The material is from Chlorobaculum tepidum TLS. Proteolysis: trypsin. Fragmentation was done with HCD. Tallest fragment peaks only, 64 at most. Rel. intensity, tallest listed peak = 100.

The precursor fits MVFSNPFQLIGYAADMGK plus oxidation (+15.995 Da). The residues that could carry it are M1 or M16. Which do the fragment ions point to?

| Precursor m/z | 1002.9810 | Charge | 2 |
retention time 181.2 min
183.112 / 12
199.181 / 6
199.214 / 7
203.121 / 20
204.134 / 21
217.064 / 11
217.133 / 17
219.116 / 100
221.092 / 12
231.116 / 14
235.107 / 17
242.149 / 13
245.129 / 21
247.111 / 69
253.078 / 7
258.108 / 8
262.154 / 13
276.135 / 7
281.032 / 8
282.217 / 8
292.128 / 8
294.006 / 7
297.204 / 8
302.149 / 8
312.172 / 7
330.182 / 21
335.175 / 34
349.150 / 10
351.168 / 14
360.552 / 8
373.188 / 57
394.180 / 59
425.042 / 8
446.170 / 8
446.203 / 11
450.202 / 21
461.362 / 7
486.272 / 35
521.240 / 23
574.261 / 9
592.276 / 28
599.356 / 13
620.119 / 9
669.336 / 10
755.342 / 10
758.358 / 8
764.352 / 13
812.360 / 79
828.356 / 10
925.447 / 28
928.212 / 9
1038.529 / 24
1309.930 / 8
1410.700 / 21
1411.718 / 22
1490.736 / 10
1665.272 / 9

Site: M1. Peptide: M[Oxidation]VFSNPFQLIGYAADMGK. It is M1, and not M16, that fits b2 at 247.111, b3 at 394.180 and y8 at 812.360.

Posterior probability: 0.99
Peak assignments:
183.112,b2-CH4SO
204.134,y2
217.133,internal-PF-CO
219.116,a2
221.092,internal-GY
235.107,internal-FS
242.149,internal-QL
245.129,internal-PF
247.111,b2
258.108,internal-AAD
276.135,internal-FQ
292.128,internal-GYA
330.182,b3-CH4SO
335.175,y3
349.150,internal-FSN
373.188,internal-PFQ
394.180,b3
446.203,internal-FSNP
450.202,y4
486.272,internal-PFQL
521.240,y5
574.261,y6-H2O
592.276,y6
599.356,internal-PFQLI
755.342,y7
812.360,y8
925.447,y9
1038.529,y10
1410.700,y13